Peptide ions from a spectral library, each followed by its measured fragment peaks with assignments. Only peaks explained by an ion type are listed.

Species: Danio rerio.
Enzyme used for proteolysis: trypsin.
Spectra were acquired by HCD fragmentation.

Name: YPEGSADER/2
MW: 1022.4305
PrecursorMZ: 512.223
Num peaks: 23
136.08 76 imm Y
158.09 3 y1-NH3
175.12 18 y1
199.11 30 int PE-CO
227.10 31 int PE
233.13 19 a2
261.12 16 b2
266.11 4 int PEG-H2O
284.12 45 int PEG
287.14 4 y2-NH3
304.16 85 y2
390.17 4 b3
419.19 6 y3
421.69 10 y8-H2O^2
430.69 90 y8^2
490.23 6 y4
557.22 15 int PEGSAD
577.26 10 y5
634.28 88 y6
720.29 4 b7
745.31 14 y7-H2O
763.32 100 y7
860.38 36 y8
Chance of being right: 0.99

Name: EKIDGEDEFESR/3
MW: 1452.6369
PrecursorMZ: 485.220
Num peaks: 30
157.11 22 y1-H2O
158.09 19 y1-NH3
159.08 5 int GE-CO
175.12 83 y1
187.07 8 int GE
217.08 13 int ES
240.13 31 b2-H2O
244.14 15 y2-H2O
245.08 17 int ED
245.13 12 y2-NH3
249.12 8 int EF-CO
258.15 6 b2
262.15 74 y2
269.63 7 y4^2
277.12 7 int EF
302.10 9 int DGE
353.22 13 b3-H2O
371.23 9 b3
373.18 22 y3-H2O
391.19 84 y3
468.24 17 b4-H2O
525.27 12 b5-H2O
538.26 100 y4
649.30 21 y5-H2O
654.31 8 b6-H2O
667.31 23 y5
769.34 13 b7-H2O
782.33 19 y6
787.35 13 b7
916.39 5 b8
Chance of being right: 0.99

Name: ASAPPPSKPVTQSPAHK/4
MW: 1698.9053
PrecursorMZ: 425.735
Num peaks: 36
159.08 44 b2
167.08 12 int PS-H2O
167.12 11 int PP-CO
169.10 27 int AP
169.13 14 int PV-CO
185.09 9 int PS
195.11 19 int PP
197.13 14 int PV
209.10 8 int AH
212.10 25 b3-H2O
216.13 16 int SK
226.64 9 y4^2
230.11 7 b3
266.16 13 y2-H2O
284.17 22 y2
313.19 19 int PSK
410.24 26 int PPSK
412.26 13 int SKPV
452.26 32 y4
458.59 37 y13^3
482.77 9 y9^2
490.94 20 y14^3
491.27 21 y14^3 13C
507.29 11 int PPPSK
539.29 25 y5
546.81 9 y10^2
629.85 15 y12-H2O^2
638.86 49 y12^2
650.33 7 y6-NH3
678.38 13 y13-H2O^2
678.88 17 y13-H2O^2 13C
687.38 100 y13^2
736.41 8 b8
768.40 22 y7
946.51 8 y9-H2O
964.52 59 y9
Chance of being right: 0.99

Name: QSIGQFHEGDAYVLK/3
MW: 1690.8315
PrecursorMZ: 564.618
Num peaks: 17
198.09 27 b2-H2O
199.07 27 b2-NH3
260.20 70 y2
496.25 18 b5-H2O
516.26 52 y9^2
541.24 56 b10-H2O^2
558.62 24 prec-H2O^3
558.95 30 prec-NH3^3
576.76 100 b11-H2O^2
589.80 26 y10^2
593.37 18 y5
643.32 22 b6-H2O
658.29 35 b12-H2O^2
682.34 77 y12^2
765.42 42 y7
894.46 48 y8
1031.52 28 y9
Chance of being right: 0.99

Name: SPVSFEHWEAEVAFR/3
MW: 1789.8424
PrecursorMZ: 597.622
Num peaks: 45
157.10 68 a2
158.09 5 y1-NH3
159.09 32 imm W
169.13 39 int PV-CO
175.12 18 y1
185.09 41 b2
197.13 16 int PV
201.09 5 int EA
207.11 12 int SF-CO
235.11 5 int SF
249.10 5 int EH-H2O
266.15 6 b3-H2O
267.11 10 int EH
284.16 9 b3
296.15 6 int HW-CO
322.19 6 y2
324.15 11 int HW
364.15 4 int SFE
376.20 4 y3-NH3
393.23 15 y3
414.18 8 int FEH
453.19 6 int EHW
492.30 20 y4
501.21 22 int SFEH
560.27 5 int PVSFE
568.61 8 y14^3
572.78 42 y9^2
621.34 21 y5
637.30 9 y10^2
692.38 64 y6
697.34 8 int PVSFEH
710.84 9 y11^2
745.35 12 y12-H2O^2
754.35 58 y12^2
754.85 60 y12^2 13C
784.36 6 b7
794.89 9 y13-H2O^2
803.41 8 y7-H2O
803.89 35 y13^2
821.42 79 y7
852.42 6 y14^2
1007.50 100 y8
1144.55 21 y9
1273.60 6 y10
1274.61 7 y10 13C
Chance of being right: 0.99